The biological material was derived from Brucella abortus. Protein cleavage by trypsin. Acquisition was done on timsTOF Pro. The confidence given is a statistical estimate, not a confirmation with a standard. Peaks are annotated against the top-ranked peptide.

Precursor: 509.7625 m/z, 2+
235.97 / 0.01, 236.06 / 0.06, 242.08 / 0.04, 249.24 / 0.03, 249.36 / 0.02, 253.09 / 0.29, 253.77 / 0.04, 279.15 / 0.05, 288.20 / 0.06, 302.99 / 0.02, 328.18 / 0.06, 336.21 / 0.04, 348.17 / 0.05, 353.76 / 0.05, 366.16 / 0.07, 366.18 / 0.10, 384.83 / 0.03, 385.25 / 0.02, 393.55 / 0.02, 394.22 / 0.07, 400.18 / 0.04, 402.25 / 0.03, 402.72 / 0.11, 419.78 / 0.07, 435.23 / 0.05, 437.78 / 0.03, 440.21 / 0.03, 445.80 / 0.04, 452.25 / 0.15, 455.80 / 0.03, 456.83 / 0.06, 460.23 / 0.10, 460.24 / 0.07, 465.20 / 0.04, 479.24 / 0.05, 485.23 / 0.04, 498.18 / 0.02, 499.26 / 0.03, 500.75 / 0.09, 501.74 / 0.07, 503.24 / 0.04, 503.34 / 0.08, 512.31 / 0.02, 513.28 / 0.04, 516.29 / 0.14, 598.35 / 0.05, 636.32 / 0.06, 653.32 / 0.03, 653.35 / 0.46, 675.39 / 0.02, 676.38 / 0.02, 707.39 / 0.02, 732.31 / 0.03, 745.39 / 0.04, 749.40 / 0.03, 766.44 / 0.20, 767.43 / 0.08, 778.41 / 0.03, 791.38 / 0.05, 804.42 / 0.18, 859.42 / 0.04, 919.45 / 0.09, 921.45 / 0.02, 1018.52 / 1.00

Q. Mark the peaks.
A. y2 = 288.20, y3 = 402.25, y4 = 516.29, y5 = 653.35, y6 = 766.44, y7(2+) = 452.25, b2 = 253.09, b3 = 366.18, b4 = 503.24, y4-17 = 499.26, y5-17 = 636.32, y6-17 = 749.40, b3-18 = 348.17, b4-18 = 485.23, p-18(2+) = 500.75, p = 1018.52

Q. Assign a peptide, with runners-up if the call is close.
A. DHIHNNLR (confidence 99%)

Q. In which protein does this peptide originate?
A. Ketol-acid reductoisomerase (NADP(+)) (ilvC, Q57CC7), residues 92 to 99.

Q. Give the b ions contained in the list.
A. b2, b3 and b4.

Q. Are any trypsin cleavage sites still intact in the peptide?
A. None.